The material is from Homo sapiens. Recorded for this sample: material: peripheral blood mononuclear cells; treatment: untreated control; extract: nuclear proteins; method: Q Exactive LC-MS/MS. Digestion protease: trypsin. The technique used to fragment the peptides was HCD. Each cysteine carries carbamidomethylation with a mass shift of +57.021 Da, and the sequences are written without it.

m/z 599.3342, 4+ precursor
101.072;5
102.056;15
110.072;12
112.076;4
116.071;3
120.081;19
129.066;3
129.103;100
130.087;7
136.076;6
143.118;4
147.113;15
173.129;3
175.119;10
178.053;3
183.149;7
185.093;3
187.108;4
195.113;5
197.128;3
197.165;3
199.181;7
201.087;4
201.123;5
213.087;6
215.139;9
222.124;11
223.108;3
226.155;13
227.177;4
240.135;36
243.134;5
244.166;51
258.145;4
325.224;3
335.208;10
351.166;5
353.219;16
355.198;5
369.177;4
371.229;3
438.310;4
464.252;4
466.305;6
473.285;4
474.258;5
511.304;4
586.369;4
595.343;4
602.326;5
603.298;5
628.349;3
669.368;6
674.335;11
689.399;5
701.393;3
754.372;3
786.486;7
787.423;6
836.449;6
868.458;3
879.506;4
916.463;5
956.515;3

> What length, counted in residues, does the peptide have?
Residue count: 20.

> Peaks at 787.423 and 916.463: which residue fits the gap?
The gap is 129.040, which matches glutamate (E), residue mass 129.043.

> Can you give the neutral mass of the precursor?
2393.308 Da, which is the difference m/z − 1.00728 multiplied by 4.

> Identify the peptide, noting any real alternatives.
(pyro)-QKLLEKIEEKQKELAETEPK
Certainty: firm, 99%

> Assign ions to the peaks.
101.072: Q immonium; 102.056: E immonium; 129.103: y_1-H2O; 130.087: y_1-NH3; 147.113: y_1; 187.108: y_3^2+; 222.124: b_2-H2O; 223.108: b_2-NH3; 226.155: y_2-H2O; 240.135: b_2; 244.166: y_2; 325.224: a_3; 335.208: b_3-H2O; 353.219: b_3; 355.198: y_3-H2O; 371.229: int. LEK; 438.310: a_4; 466.305: b_4; 474.258: y_4; 595.343: b_5; 603.298: y_5; 674.335: y_6; 787.423: y_7; 836.449: y_14^2+; 916.463: y_8; 956.515: y_16-NH3^2+